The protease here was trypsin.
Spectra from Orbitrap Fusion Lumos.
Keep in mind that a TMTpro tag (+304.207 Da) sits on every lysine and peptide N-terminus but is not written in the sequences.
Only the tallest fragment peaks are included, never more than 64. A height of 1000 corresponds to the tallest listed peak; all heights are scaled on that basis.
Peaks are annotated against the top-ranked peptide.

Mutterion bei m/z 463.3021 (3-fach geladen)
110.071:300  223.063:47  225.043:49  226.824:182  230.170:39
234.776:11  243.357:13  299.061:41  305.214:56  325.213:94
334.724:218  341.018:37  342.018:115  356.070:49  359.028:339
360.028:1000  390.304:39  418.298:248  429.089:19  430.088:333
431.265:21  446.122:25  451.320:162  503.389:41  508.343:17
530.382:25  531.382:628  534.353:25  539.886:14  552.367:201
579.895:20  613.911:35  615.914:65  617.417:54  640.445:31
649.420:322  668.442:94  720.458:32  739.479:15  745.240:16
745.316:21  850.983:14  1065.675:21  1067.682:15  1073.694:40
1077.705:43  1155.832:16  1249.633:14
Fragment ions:
* 451.320 = y1
* 552.367 = y2
* 649.420 = y3
* 325.213 = y3(2+)
* 720.458 = y4
* 418.298 = b1
* 531.382 = b2
* 668.442 = b3
* 334.724 = b3(2+)
* 739.479 = b4
* 534.353 = y2-H2O
* 390.304 = a1
* 503.389 = a2
* 640.445 = a3
* 110.071 = imm H
* 305.214 = whole tag
Suggested sequence: LIHAPTK - 0.99
Precursor error: +0.0 ppm | Explained intensity: 48% | Backbone bonds with an ion: 6 of 6 | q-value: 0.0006 | Order not shown by the fragments: none